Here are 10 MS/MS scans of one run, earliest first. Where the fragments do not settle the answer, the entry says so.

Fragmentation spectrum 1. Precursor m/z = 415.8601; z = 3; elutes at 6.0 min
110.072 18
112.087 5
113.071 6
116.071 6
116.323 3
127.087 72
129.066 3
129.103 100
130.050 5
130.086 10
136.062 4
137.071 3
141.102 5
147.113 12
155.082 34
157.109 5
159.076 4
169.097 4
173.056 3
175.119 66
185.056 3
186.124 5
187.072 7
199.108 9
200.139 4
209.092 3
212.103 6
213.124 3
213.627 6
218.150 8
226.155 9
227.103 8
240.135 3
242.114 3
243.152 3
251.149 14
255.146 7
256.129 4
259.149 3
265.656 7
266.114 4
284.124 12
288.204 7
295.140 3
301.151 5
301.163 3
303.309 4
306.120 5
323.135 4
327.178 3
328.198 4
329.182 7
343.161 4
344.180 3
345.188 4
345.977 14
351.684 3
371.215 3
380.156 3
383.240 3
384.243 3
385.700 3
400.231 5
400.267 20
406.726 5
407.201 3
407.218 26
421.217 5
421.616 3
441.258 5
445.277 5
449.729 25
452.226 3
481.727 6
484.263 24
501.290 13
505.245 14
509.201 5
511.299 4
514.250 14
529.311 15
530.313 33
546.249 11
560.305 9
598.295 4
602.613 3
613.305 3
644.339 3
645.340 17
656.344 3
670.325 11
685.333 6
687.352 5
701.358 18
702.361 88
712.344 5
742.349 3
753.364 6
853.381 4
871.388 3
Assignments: y1 +R 175.119, y4 +P[+15.9949]GR 501.290, y4++ 251.149, y6 +GE 687.352, y6++ 344.180, y9++ +GAM[+15.9949] 481.727, y10++ +E 546.249, b2 +GP 155.082, b3 +E 284.124, y1-H2O 157.109, y3-NH3 371.215, y4-NH3 484.263, y5-NH3 613.305, y6-NH3 670.325, y9-CH4SO++ 449.729, y10-CH4SO++ 514.250, b2-H2O 137.071, b3-H2O 266.114, b4-H2O 323.135, a2 127.087, a3 256.129, internal-P[+15.9949]GR 327.178, R-NH3 immonium 112.087
Proposed peptide: GPEGAM[+15.9949]GEP[+15.9949]GRR (40%) or none of these (60%)

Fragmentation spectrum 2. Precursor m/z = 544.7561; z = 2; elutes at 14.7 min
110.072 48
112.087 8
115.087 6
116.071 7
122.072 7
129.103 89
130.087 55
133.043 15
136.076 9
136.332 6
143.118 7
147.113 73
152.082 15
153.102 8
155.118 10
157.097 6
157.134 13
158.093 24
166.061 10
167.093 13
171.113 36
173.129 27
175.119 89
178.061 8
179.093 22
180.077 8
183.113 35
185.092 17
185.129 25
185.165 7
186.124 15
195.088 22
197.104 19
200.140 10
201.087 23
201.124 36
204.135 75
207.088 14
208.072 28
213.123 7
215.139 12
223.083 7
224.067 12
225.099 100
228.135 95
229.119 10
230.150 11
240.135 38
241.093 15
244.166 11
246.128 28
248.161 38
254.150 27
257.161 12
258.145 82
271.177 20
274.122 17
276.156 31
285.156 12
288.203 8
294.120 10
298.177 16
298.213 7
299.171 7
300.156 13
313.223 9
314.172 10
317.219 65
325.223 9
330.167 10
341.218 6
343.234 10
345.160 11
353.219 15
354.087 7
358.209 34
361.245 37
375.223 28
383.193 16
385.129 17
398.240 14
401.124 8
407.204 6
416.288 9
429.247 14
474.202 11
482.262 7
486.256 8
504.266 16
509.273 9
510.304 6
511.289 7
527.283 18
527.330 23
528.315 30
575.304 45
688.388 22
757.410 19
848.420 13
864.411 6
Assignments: y1 +K 147.113, y2 +E 276.156, y3 +V 375.223, y4 +E 504.266, y5 +A 575.304, y6 +I 688.388, y7 +C[+57.0215] 848.420, b2 +SH[+15.9949] 241.093, b3 +C[+57.0215] 401.124, y1-H2O 129.103, y1-NH3 130.087, y2-H2O 258.145, y4-H2O 486.256, b2-H2O 223.083, internal-AEV 300.156, internal-IAE 314.172, internal-C[+57.0215]IA 345.160, internal-C[+57.0215]IAE 474.202, H immonium 110.072, C(cam) immonium 133.043
Proposed peptide: SH[+15.9949]C[+57.0215]IAEVEK (75%) or none of these (25%)

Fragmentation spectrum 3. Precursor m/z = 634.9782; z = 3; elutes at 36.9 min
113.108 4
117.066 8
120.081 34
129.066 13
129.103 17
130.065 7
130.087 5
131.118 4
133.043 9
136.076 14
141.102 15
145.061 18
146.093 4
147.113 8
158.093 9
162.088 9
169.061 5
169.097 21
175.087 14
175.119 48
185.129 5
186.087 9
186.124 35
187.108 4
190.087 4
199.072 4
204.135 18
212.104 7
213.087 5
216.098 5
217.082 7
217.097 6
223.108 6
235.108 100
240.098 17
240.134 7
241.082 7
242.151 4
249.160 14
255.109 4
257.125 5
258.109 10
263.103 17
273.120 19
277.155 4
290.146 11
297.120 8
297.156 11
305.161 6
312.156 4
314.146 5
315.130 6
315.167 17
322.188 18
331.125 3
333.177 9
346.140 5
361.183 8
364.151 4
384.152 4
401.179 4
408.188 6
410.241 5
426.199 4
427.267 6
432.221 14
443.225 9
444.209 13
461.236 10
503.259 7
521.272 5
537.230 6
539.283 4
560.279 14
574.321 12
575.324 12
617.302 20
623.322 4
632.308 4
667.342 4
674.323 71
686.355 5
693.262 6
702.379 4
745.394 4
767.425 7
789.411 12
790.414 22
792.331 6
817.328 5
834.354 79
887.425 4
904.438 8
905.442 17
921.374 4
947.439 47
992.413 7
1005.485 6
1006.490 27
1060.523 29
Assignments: y1 +R 175.119, y2 +D 290.146, y3 +A 361.183, y4 +A 432.221, y5 +A 503.259, y6 +G 560.279, y7 +G 617.302, y8 +G 674.323, y9 +C[+57.0215] 834.354, y10 +L 947.439, y11 +L 1060.523, y12++ +K[+57.0215] 623.322, b2 +SG 145.061, b3 +Q 273.120, b4 +Q 401.179, y1-NH3 158.093, y9-NH3 817.328, b3-H2O 255.109, b4-NH3 384.152, a2 117.066, internal-GGA 186.087, internal-EGA-H2O 240.098, internal-GGAA 257.125, internal-EGA 258.109, internal-QEG-H2O 297.120, internal-GQQ 314.146, internal-QEG 315.130, internal-GAK[+57.0215]L 427.267, internal-EGAK[+57.0215] 443.225, C(cam) immonium 133.043
Proposed peptide: SGQQEGAK[+57.0215]LLC[+57.0215]GGGAAADR (85%) or none of these (15%)
Calculated monoisotopic mass: 1901.9014 Da
Precursor mass error: +6.0 ppm
Intensity explained: 41%
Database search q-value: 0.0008
Source protein: Aldehyde dehydrogenase, mitochondrial (Aldh2, P47738)
Organism: Mus musculus
Order taken from the database: S1-G2, E5-A7

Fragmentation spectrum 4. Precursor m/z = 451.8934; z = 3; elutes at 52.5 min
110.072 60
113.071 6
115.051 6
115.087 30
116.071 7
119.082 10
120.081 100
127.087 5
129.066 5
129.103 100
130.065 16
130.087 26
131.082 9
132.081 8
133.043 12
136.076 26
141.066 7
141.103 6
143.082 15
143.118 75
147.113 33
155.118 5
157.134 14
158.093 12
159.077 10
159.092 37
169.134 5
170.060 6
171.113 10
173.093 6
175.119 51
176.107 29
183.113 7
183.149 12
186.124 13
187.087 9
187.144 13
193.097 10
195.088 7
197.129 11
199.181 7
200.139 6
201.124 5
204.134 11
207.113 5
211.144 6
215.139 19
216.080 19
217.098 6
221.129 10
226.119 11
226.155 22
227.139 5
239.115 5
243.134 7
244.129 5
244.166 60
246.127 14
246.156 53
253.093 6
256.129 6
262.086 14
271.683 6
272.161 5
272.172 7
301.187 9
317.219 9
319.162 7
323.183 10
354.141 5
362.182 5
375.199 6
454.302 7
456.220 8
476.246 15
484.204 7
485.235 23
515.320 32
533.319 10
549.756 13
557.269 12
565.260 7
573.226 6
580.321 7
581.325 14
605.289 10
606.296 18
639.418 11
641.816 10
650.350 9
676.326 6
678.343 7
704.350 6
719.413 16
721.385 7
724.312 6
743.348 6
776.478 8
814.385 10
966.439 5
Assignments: y1 +R 175.119, y2 +A 246.156, y3 +E 375.199, y4 +T 476.246, y5 +E 605.289, y6 +A 676.326, y10++ 549.756, y11++ +L 606.296, y12++ +A 641.816, b2 +AA 143.082, b6 565.260, b7 +L 678.343, y1-NH3 158.093, a2 115.087, a7 650.350
Proposed peptide: AALEGTLAETEAR with a sodium ion in place of a proton (+21.982 Da) (unlocalised) (90%)
Source protein: Keratin, type I cytoskeletal 19 (Krt19, P19001)
Organism: Mus musculus

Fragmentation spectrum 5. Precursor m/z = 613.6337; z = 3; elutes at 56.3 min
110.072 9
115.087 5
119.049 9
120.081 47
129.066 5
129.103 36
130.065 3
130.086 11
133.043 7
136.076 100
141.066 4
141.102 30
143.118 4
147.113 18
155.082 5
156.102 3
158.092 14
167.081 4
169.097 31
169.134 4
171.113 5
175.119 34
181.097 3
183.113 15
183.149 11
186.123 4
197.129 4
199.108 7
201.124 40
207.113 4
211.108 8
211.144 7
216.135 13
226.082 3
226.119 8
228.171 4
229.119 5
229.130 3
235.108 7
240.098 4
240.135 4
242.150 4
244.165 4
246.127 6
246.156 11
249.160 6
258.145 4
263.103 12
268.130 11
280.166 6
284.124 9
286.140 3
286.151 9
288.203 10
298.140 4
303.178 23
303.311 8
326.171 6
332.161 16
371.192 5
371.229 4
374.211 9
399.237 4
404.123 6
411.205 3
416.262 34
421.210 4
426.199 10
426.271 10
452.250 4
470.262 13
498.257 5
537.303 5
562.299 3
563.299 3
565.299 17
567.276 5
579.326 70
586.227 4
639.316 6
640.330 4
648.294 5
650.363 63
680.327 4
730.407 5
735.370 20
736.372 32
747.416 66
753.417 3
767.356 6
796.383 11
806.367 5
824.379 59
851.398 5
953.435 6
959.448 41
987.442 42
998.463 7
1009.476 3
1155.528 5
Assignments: y1 +R 175.119, y2 +A 246.156, y3 +G 303.178, y4 +L 416.262, y5 +Y 579.326, y6 +A 650.363, y7 +P 747.416, y7++ 374.211, b1 +[+57.0215]-L 171.113, b2 +A 242.150, b3 +E 371.192, y1-NH3 158.092, y2-NH3 229.130, y3-NH3 286.151, y4-NH3 399.237, y5-NH3 562.299, a1 143.118, internal-PAD 284.124, internal-YPA 332.161, Y immonium 136.076
Proposed peptide: [+57.0215]-LAEMPADSGYPAYLGAR (90%)
Calculated monoisotopic mass: 1837.8669 Da
Precursor mass error: +6.7 ppm
Intensity explained: 37%
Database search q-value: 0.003
Source protein: V-type proton ATPase catalytic subunit A (Atp6v1a, P50516)
Organism: Mus musculus
Order taken from the database: M4-Y10

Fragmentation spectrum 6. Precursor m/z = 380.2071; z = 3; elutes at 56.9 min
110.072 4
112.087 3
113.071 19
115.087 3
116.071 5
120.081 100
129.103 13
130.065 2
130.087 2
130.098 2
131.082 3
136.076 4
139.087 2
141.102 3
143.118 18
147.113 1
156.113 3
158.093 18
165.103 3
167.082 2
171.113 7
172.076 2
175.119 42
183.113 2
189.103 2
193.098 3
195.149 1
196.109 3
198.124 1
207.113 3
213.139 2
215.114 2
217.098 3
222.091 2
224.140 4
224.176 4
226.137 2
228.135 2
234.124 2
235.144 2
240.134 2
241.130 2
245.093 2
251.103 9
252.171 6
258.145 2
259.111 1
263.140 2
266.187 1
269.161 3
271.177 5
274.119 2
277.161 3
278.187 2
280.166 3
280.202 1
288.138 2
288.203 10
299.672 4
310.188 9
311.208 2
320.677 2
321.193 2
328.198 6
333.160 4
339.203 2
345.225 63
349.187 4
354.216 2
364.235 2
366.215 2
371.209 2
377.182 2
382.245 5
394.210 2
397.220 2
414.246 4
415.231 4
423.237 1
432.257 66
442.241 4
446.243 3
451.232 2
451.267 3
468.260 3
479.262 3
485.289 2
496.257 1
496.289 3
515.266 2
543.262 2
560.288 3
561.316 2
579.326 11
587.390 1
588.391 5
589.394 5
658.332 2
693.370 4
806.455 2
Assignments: y1 +R 175.119, y2 +L 288.203, y3 +G 345.225, y4 +S 432.257, y5 +F 579.326, y6 +N 693.370, y7 +L 806.455, y8++ +K[+57.0215] 496.289, b2 +M[+15.9949]K[+57.0215] 333.160, b2++ 167.082, b3 +L 446.243, b4 +N 560.288, y1-NH3 158.093, y2-NH3 271.177, y3-NH3 328.198, y4-H2O 414.246, y4-NH3 415.231, y5-H2O 561.316, b2-CH4SO 269.161, b3-CH4SO 382.245, b3-NH3++ 215.114, b4-NH3 543.262, internal-GL-CO 143.118, internal-GL 171.113, internal-LN 228.135, internal-SGL-H2O 240.134, internal-SGL 258.145, R-NH3 immonium 112.087, F immonium 120.081
Proposed peptide: M[+15.9949]K[+57.0215]LNFSGLR (70%) or [+57.0215]-M[+15.9949]KLNFSGLR (15%)
Source protein: Carbonyl reductase [NADPH] 2 (Cbr2, P08074)
Organism: Mus musculus

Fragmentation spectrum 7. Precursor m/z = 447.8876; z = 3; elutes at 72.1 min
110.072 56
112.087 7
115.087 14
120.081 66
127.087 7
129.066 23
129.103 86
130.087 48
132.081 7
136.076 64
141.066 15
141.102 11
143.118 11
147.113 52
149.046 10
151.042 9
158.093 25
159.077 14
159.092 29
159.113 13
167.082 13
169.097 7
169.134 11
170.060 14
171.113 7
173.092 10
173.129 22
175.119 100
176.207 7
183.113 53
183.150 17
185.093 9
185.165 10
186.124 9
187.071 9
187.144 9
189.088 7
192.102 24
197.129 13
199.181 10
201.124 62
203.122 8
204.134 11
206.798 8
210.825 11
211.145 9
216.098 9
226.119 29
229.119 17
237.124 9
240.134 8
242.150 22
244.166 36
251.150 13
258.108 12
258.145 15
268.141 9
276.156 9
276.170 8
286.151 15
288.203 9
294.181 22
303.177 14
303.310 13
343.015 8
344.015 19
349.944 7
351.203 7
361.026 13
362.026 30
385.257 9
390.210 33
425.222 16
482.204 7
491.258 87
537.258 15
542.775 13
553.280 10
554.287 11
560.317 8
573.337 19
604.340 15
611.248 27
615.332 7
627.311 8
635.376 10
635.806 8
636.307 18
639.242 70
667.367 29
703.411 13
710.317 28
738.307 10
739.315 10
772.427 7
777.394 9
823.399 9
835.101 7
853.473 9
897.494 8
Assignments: y1 +R 175.119, y2 +Q 303.177, y3 +S 390.210, y4 +T 491.258, y5 +L 604.340, y6 +V 703.411, y9++ +MVE[+21.9819] 542.775, y11++ +GE 635.806, b2 +AG 129.066, b3 +E 258.108, b6 +MVE[+21.9819] 639.242, b7 +V 738.307, y1-NH3 158.093, y2-NH3 286.151, y4-H2O++ 237.124, a6 611.248, a7 710.317, R-NH3 immonium 112.087
Proposed peptide: AGEMVEVLTSQR plus a sodium ion in place of a proton (+21.982 Da), site not determined (90%)
Source protein: SEC14-like 3 (S. cerevisiae) (Sec14l3, Q5SQ27)
Organism: Mus musculus

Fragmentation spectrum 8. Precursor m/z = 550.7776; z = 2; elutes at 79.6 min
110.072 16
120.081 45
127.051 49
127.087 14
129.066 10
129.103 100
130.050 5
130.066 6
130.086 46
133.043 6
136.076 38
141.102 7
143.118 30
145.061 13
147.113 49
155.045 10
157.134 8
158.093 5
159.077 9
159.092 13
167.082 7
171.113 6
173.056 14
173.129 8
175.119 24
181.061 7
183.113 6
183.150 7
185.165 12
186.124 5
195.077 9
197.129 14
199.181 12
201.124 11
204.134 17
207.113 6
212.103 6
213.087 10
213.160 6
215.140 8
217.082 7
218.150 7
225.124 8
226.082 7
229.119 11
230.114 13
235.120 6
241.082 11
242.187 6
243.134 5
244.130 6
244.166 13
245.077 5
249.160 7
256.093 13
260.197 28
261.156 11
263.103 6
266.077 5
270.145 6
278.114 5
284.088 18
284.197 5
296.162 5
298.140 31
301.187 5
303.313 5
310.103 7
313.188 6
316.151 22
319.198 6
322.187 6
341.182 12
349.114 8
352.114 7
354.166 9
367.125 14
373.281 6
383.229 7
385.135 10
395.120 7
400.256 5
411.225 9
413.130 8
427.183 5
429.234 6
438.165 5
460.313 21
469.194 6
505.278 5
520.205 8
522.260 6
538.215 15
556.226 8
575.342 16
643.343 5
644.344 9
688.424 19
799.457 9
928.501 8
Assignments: y1 +K 147.113, y2 +I 260.197, y3 +L 373.281, y4 +S 460.313, y5 +D 575.342, y6 +L 688.424, y8 +E[-18.0106]E 928.501, b2 +GD 173.056, b3 +E[-18.0106] 284.088, b4 +E 413.130, y1-H2O 129.103, y1-NH3 130.086, y2-H2O 242.187, y7-H2O 799.457, b2-H2O 155.045, b3-H2O 266.077, b4-H2O 395.120, a2 145.061, a3 256.093, a4 385.135, internal-LDS-H2O 298.140, internal-LDS 316.151, internal-E[-18.0106]EL 354.166, internal-LDSL 429.234, internal-DE[-18.0106]EL 469.194
Proposed peptide: GDE[-18.0106]ELDSLIK (70%) or GD[-18.0106]EELDSLIK (15%) or none of these (15%)

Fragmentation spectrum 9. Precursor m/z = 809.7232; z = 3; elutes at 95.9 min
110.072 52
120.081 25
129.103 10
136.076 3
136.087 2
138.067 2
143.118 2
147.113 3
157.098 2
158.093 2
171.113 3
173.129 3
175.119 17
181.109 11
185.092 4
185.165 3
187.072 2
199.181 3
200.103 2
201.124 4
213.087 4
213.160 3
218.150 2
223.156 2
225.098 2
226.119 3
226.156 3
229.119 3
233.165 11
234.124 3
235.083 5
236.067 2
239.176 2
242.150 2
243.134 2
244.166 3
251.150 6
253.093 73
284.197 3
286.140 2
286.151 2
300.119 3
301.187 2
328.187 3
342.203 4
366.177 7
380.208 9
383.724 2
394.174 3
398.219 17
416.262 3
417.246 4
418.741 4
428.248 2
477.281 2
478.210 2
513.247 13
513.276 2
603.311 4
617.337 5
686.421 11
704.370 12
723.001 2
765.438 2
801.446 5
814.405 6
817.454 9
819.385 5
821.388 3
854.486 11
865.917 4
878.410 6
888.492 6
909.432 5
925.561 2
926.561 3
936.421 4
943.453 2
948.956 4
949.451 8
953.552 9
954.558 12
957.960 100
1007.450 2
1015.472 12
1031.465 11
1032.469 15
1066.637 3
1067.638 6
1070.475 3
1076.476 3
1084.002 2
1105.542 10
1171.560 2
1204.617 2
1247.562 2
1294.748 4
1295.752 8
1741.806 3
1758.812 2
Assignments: no assignments
Proposed peptide: no peptide assigned

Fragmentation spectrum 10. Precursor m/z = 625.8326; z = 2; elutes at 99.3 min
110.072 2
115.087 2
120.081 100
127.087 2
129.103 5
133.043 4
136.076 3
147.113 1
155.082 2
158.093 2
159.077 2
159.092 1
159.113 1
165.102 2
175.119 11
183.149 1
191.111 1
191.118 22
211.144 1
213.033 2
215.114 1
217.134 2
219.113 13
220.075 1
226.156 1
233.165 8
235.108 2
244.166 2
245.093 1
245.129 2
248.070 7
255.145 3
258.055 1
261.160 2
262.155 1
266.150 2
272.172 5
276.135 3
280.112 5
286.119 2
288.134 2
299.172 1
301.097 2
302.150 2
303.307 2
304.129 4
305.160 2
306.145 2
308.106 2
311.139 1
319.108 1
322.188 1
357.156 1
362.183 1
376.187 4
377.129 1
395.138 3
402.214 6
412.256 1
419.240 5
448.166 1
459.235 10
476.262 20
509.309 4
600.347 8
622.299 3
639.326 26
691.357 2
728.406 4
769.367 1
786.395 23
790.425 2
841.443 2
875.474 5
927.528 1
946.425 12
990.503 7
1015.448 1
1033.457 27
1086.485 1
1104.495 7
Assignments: y1 +R 175.119, y2 +P 272.172, y6 600.347, y7 +Q 728.406, y8 +F 875.474, y9 +D 990.503, b2 +FL 261.160, b3 +D 376.187, y1-NH3 158.093, y2-NH3 255.145, a2 233.165, F immonium 120.081
Proposed peptide: FLDFQGSAIPR (85%) or none of these (15%)
Calculated monoisotopic mass: 1249.6455 Da
Precursor mass error: +4.1 ppm
Intensity explained: 36%
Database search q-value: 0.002
Source protein: Prostaglandin reductase-3 (Ptgr3, Q8BGC4)
Organism: Mus musculus
Order taken from the database: F1-L2, G6-I9

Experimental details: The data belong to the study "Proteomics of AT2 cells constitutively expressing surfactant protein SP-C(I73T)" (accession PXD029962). Material from Mus musculus was analysed. Experimental condition: strain: C57BL/6J; material: isolated lung alveolar type 2 cells; genotype: Sftpc I73T knock-in (I73T/CreERT). Digestion: trypsin. Fragmentation: HCD; instrument: Q Exactive HF.